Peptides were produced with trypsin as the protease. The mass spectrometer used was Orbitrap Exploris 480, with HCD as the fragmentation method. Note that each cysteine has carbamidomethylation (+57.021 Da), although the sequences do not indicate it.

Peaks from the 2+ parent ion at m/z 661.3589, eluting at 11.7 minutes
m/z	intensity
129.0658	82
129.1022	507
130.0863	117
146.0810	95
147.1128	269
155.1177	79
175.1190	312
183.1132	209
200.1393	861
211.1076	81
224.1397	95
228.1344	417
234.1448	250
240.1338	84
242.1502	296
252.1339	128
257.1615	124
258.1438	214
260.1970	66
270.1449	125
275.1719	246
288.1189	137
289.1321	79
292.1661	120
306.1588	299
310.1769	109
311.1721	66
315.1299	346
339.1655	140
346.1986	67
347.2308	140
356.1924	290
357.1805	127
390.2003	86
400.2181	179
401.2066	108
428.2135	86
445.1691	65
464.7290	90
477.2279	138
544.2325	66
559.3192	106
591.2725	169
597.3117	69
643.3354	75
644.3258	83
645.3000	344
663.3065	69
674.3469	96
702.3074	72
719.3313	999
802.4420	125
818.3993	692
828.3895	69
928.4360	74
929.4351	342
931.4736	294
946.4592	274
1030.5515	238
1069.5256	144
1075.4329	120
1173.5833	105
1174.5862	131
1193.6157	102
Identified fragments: y1 175.12; y9 1030.55; y3-NH3 400.22; y7 802.44; b2 292.17; y5 559.32; y10 1193.62; y6 674.35; y10(2+) 597.31
First choice: KYVEKDAALER, 90%
Modifications: none
Formula: C58H96N16O19
Calculated mass: 1320.7038 Da
Precursor mass error: -0.4 ppm
Bond coverage: 6 of 10
Neutral mass: 1320.703 Da
Stretches of unproven order: V3-E4, A7-E10